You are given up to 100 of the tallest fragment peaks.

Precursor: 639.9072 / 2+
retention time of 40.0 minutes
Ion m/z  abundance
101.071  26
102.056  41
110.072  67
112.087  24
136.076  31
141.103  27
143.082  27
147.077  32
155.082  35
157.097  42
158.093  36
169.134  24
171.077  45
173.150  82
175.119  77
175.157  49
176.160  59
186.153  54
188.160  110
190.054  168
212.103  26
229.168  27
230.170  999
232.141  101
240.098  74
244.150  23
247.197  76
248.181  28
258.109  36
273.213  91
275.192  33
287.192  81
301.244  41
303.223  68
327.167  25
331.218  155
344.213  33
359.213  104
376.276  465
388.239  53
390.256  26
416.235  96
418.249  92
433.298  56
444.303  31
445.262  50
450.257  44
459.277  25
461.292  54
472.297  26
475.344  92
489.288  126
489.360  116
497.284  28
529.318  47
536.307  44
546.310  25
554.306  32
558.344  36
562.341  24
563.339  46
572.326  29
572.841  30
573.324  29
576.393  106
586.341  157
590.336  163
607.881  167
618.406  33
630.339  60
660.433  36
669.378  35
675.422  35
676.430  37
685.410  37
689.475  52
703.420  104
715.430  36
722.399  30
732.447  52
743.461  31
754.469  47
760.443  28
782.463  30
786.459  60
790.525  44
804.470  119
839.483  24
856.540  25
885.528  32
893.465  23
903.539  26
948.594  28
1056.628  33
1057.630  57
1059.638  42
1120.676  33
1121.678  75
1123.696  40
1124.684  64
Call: [TMT6plex]-TSATLTVK[TMT6plex] (99%)
PTMs: a TMT 6/10/11-plex tag on the N-terminus and a TMT 6/10/11-plex tag on K8
Monoisotopic mass: 1277.7960 Da
Mass error: +3.0 ppm
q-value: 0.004
Protein match: Obscurin (Obscn, A2AAJ9)
Order not shown by the fragments: none
What each peak is:
m/z 230.170: whole tag
m/z 303.223: a1
m/z 331.218: b1
m/z 376.276: y1
m/z 390.256: a2
m/z 418.249: b2
m/z 461.292: a3
m/z 475.344: y2
m/z 489.288: b3
m/z 562.341: a4
m/z 572.326: b4-H2O
m/z 576.393: y3
m/z 590.336: b4
m/z 675.422: a5
m/z 685.410: b5-H2O
m/z 689.475: y4
m/z 703.420: b5
m/z 786.459: b6-H2O
m/z 790.525: y5
m/z 804.470: b6
m/z 885.528: b7-H2O
m/z 903.539: b7
m/z 948.594: y7

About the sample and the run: Material from Mus musculus was analysed. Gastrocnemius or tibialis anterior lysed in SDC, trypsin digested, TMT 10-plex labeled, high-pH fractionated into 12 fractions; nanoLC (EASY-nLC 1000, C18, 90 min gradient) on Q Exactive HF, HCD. The sample: material: skeletal muscle. enzyme=trypsin. Note that the instrument was Q Exactive HF.